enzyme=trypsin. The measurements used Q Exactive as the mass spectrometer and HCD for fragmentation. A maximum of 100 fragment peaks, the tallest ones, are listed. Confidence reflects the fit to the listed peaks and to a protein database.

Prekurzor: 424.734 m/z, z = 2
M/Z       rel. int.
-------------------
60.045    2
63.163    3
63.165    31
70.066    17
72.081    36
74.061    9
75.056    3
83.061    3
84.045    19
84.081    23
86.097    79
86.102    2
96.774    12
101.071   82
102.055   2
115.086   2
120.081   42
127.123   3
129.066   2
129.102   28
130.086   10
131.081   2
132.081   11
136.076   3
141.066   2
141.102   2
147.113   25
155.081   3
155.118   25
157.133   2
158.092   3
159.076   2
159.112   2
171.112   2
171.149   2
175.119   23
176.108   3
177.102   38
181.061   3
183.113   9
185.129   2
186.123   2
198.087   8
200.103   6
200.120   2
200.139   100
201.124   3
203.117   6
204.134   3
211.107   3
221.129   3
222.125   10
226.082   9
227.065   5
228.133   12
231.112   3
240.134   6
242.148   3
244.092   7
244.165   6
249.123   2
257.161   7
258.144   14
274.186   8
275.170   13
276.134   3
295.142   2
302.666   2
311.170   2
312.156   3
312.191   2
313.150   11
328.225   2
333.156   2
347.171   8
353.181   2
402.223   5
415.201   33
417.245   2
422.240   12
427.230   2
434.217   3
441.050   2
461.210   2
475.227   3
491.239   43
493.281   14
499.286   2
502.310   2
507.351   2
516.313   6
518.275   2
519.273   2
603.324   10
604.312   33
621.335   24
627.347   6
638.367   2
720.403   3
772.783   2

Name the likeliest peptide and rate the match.
  [+57.0215]-AVQAFQK 85%

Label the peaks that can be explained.
ion	m/z
y1	147.11
y2	275.17
y3	422.24
y4	493.28
y5	621.34
y5(2+)	311.17
y6	720.40
b1	129.07
b2	228.13
b4	427.23
y1-H2O	129.10
y1-NH3	130.09
y2-H2O	257.16
y2-NH3	258.14
y5-NH3	604.31
a1	101.07
a2	200.14
int QAF	347.17
int QAFQ	475.23
V immonium	72.08
Q-NH3 immonium	84.05
K-NH3 immonium	84.08
F immonium	120.08

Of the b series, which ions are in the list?
b1, b2 and b4.

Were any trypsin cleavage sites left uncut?
None were missed.